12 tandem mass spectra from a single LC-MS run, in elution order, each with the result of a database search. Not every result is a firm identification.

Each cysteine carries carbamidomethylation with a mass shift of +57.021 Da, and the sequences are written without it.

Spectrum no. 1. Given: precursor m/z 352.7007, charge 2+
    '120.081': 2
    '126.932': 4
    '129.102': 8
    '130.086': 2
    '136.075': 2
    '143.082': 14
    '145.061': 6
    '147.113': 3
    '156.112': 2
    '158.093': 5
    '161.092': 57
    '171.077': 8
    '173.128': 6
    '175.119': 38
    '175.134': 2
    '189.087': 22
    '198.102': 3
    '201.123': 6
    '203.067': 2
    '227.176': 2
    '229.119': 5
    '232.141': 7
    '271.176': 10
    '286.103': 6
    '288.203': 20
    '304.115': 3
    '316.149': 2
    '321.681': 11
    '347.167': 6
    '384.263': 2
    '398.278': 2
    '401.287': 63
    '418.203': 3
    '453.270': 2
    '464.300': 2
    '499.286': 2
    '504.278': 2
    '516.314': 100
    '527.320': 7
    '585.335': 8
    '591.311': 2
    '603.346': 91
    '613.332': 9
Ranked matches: not identified

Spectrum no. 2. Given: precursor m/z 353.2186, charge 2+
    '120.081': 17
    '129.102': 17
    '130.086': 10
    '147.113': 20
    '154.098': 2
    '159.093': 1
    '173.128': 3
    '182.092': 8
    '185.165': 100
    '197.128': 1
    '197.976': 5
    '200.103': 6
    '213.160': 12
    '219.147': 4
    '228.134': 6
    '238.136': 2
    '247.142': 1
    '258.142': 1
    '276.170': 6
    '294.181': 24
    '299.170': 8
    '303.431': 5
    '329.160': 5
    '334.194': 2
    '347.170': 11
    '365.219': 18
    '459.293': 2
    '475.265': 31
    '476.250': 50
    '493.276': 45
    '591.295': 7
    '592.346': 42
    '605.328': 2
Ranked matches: no confident match

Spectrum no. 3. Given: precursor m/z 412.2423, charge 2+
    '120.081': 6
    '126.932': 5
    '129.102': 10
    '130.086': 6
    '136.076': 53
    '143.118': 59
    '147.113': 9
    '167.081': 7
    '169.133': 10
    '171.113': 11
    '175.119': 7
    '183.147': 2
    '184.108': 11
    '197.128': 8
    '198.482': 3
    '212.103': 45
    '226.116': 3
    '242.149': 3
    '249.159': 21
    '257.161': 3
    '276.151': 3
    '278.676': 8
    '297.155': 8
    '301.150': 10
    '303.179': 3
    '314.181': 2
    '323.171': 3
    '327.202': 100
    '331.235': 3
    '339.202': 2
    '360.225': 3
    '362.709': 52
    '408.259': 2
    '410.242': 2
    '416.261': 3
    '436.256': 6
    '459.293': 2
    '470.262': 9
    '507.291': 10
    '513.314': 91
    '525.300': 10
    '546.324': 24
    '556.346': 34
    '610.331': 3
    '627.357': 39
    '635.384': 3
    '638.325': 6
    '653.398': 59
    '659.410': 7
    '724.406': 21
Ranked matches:
- VPNPLQR (confidence 0.95)
Elemental formula: C36H62N12O10
Theoretical neutral mass: 822.4712 Da
Explained intensity: 30%
Residues whose order the peaks leave open: none
What each peak is: 169.133 = a2, 175.119 = y1, 197.128 = b2, 257.161 = y4^2, 303.179 = y2, 314.181 = y5^2, 339.202 = internal-PLQ, 362.709 = y6^2, 416.261 = y3, 513.314 = y4, 610.331 = y5-NH3, 627.357 = y5, 724.406 = y6

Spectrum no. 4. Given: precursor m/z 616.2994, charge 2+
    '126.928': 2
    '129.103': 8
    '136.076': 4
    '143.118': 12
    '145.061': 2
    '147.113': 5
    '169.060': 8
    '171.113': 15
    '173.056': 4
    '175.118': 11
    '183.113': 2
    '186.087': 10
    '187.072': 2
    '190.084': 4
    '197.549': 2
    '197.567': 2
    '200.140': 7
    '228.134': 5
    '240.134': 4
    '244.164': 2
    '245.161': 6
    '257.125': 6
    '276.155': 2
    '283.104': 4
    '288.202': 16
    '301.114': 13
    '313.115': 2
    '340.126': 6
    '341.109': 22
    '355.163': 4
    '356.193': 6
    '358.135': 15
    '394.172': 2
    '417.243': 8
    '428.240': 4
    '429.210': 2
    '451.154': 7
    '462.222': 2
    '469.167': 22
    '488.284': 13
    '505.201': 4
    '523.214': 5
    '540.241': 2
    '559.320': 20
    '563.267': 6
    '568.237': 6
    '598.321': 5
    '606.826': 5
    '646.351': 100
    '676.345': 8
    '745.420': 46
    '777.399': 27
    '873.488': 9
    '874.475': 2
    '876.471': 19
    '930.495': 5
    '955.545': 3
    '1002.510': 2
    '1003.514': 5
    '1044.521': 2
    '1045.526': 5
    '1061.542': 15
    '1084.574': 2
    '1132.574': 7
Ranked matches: no reliable match

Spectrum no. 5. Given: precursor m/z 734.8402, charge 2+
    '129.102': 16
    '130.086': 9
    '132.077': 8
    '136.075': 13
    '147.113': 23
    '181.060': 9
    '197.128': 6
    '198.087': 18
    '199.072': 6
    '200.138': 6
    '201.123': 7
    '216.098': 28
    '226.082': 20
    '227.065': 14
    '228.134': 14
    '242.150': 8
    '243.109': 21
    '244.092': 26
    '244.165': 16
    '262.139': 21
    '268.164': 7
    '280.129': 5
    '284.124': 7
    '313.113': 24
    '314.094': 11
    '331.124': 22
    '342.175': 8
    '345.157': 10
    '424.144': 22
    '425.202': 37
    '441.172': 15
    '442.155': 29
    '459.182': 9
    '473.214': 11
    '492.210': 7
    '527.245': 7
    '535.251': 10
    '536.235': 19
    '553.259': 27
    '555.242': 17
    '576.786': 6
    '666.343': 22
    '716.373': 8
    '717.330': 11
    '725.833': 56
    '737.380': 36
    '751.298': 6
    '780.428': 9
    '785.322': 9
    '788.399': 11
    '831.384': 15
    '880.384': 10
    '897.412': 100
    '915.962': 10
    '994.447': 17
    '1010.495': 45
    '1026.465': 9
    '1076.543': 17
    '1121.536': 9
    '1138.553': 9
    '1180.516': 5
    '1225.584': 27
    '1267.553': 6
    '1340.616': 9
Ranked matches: no peptide assigned

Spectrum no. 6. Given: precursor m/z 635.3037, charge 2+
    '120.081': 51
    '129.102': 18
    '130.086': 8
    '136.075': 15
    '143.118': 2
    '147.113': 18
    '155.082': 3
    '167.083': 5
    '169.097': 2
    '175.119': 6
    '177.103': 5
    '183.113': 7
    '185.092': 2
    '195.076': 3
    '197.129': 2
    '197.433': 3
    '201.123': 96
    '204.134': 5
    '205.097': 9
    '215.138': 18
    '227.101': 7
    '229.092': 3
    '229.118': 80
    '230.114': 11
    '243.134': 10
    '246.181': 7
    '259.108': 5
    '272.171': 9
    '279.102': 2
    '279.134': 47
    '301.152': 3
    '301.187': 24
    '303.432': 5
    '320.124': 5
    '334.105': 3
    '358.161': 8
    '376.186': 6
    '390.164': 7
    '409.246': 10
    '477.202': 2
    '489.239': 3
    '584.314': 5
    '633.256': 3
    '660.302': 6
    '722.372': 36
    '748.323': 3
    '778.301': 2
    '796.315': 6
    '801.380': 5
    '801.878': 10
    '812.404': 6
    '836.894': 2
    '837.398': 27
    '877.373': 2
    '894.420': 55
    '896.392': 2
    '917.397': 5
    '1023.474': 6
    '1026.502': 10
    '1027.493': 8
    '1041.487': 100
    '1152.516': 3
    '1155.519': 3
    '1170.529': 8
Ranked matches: unassigned

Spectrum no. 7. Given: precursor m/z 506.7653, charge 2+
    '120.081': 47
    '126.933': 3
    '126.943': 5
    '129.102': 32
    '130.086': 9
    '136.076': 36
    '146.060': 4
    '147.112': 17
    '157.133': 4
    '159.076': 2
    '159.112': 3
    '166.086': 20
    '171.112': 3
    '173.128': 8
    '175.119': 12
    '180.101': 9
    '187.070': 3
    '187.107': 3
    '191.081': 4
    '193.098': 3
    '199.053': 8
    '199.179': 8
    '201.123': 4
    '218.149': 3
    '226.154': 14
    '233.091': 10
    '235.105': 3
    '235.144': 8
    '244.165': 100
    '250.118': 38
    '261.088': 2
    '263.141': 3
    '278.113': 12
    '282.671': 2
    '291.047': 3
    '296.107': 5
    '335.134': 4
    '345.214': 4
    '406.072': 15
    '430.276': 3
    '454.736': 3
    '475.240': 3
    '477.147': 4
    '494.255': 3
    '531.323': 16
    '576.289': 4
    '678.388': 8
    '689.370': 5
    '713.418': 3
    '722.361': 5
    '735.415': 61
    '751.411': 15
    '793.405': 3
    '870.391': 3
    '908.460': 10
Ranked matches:
- NYGFTAAIR (confidence 0.80)
What each peak is: 120.081 = Imm-F, 136.076 = Imm-Y, 175.119 = y1, 250.118 = a2, 261.088 = b2-NH3, 278.113 = b2, 335.134 = b3, 430.276 = y4, 531.323 = y5, 678.388 = y6, 735.415 = y7

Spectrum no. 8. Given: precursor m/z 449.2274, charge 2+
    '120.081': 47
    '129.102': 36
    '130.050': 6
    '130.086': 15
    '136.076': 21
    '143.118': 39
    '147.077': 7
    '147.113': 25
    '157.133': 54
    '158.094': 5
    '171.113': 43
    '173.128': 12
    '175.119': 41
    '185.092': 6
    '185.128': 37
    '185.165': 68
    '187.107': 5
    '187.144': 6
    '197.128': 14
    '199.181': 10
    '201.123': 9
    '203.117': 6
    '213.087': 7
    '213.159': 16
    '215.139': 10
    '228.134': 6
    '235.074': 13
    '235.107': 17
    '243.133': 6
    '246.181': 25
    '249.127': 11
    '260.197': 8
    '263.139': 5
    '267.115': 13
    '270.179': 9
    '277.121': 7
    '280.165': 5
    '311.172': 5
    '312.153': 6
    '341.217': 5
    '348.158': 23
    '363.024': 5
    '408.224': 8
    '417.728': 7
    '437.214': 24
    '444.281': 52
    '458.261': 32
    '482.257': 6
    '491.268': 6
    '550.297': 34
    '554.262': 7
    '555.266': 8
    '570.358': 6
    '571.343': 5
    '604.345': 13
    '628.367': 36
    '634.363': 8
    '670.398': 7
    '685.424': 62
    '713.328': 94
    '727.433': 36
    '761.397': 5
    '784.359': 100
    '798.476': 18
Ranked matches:
- LASAM[Oxidation]NFK (confidence 0.75)
What each peak is: 120.081 = Imm-F, 129.102 = y1-H2O, 130.086 = y1-NH3, 147.113 = y1, 157.133 = a2, 185.128 = b2, 348.158 = y6-H2O^2, 408.224 = y3, 713.328 = y6, 784.359 = y7

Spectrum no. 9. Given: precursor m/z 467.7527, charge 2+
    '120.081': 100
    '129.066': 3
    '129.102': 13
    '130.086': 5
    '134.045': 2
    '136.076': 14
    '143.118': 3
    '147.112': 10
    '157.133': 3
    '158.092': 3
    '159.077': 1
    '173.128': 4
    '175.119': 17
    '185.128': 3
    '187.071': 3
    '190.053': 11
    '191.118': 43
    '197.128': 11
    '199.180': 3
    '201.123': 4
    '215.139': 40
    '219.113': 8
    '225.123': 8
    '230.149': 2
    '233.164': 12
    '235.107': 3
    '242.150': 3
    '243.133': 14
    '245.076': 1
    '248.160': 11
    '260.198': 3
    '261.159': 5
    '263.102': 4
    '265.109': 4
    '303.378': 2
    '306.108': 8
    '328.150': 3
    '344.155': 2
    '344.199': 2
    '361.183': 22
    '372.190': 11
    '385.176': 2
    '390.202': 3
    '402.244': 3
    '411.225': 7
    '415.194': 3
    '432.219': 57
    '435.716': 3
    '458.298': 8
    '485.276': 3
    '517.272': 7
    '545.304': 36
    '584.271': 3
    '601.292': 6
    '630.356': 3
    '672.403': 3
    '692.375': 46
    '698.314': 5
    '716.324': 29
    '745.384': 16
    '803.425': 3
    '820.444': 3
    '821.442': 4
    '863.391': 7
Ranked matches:
- ELFLAGER (confidence 0.90)
Elemental formula: C42H67N11O13
Theoretical neutral mass: 933.4920 Da
Explained intensity: 58%
Residues whose order the peaks leave open: E1-L2, G6-E7
What each peak is: 120.081 = Imm-F, 129.066 = internal-AG, 157.133 = internal-LA-CO, 158.092 = y1-NH3, 159.077 = internal-GE-CO, 175.119 = y1, 185.128 = internal-LA, 187.071 = internal-GE, 215.139 = a2, 225.123 = b2-H2O, 233.164 = internal-LF-CO, 242.150 = internal-LAG, 243.133 = b2, 261.159 = internal-LF, 344.155 = y3-NH3, 361.183 = y3, 372.190 = b3-H2O, 390.202 = b3, 415.194 = y4-NH3, 432.219 = y4, 485.276 = b4-H2O, 545.304 = y5, 692.375 = y6

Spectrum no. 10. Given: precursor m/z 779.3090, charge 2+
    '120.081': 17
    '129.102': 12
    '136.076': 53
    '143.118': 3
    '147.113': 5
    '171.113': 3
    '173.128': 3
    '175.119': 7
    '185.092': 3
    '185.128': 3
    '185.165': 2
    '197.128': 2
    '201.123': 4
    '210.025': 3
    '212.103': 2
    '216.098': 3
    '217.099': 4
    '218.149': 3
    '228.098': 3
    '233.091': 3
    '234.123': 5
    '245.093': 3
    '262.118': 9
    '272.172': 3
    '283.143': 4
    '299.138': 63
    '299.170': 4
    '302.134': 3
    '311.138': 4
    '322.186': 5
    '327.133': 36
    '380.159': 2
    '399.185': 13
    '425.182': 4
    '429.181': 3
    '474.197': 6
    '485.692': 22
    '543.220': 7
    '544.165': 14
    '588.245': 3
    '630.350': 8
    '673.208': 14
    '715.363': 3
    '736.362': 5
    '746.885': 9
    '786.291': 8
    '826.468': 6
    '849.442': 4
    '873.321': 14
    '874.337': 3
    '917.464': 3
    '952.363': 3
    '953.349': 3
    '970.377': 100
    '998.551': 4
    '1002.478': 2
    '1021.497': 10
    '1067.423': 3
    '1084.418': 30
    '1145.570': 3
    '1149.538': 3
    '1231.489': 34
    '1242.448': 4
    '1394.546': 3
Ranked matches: not identified

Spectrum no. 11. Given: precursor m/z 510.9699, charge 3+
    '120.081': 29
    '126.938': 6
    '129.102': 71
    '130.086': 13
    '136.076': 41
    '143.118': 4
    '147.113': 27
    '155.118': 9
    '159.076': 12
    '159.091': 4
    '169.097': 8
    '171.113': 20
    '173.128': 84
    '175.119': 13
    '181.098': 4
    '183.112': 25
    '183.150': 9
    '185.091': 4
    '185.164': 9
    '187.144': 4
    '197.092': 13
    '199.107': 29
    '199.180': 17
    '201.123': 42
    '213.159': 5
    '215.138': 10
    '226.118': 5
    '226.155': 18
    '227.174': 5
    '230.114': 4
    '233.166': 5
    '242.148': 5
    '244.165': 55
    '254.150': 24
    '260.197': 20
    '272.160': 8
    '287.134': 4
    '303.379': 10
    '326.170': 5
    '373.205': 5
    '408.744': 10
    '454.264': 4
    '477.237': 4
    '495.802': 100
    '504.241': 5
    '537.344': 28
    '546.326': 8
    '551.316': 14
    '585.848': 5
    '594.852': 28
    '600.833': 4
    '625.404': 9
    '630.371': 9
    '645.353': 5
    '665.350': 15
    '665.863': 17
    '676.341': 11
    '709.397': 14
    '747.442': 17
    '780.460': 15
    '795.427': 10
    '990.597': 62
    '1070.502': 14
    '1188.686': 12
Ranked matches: unidentified

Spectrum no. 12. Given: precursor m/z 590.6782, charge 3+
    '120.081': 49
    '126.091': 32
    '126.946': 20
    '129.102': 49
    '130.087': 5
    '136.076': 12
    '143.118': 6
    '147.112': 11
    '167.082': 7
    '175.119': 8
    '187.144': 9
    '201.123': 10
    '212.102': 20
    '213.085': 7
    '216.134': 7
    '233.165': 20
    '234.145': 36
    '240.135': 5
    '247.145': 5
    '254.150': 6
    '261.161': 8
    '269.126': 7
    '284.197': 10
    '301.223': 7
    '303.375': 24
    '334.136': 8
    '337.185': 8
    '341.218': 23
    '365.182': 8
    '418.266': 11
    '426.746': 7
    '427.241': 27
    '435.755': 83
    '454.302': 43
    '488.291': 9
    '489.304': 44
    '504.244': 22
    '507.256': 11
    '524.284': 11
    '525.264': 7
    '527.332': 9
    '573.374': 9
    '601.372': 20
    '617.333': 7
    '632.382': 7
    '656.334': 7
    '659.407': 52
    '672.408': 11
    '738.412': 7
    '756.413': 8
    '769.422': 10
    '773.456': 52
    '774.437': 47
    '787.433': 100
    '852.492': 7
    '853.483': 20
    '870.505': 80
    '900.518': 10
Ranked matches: unassigned

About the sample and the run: Biological source: Stylophora pistillata. Cleavage enzyme: trypsin. Fragmentation was done with HCD.